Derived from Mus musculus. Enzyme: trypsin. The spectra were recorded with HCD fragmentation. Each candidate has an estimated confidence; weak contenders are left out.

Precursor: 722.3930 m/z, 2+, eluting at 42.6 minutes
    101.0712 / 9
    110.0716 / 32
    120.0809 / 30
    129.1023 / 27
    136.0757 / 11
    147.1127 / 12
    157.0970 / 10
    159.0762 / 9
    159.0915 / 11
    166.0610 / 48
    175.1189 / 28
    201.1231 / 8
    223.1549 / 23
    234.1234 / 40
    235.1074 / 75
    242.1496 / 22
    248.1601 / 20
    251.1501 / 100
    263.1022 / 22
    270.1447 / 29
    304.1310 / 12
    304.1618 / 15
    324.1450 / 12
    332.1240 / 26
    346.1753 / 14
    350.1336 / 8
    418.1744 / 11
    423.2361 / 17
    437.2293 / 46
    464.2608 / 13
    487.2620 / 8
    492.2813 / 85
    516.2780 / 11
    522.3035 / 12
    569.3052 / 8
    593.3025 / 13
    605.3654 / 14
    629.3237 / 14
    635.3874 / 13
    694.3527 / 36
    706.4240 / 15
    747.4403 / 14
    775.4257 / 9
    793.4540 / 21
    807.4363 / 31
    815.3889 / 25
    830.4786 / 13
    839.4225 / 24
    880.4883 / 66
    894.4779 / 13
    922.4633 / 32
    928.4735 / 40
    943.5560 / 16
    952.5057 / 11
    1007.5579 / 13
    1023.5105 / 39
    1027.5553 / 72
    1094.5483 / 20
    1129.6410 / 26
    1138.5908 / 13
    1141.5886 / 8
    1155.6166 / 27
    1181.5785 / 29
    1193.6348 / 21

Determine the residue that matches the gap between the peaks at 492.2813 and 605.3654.
The gap equals 113.0841 and corresponds to leucine or isoleucine (L/I), which has a residue mass of 113.0841.

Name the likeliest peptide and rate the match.
IHWLM(+15.99)AALPFTK
Estimated confidence: secure

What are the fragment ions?
251.1501 b2 | 492.2813 y4 | 437.2293 b3 | 110.0716 H immonium | 120.0809 F immonium | 129.1023 y1-H2O | 1129.6410 y10-CH4SO | 839.4225 b7 | 223.1549 a2 | 1193.6348 y10 | 248.1601 y2 | 943.5560 y9-CH4SO | 605.3654 y5 | 747.4403 y7 | 346.1753 int. PFT | 1007.5579 y9 | 894.4779 y8 | 830.4786 y8-CH4SO | 147.1127 y1 | 952.5057 b8 | 159.0915 W immonium | 516.2780 b9-H2O(2+) | 775.4257 b7-CH4SO

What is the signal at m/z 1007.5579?
The peak at m/z 1007.5579 is y9: the last 9 residues (LMAALPFTK), charge 1+.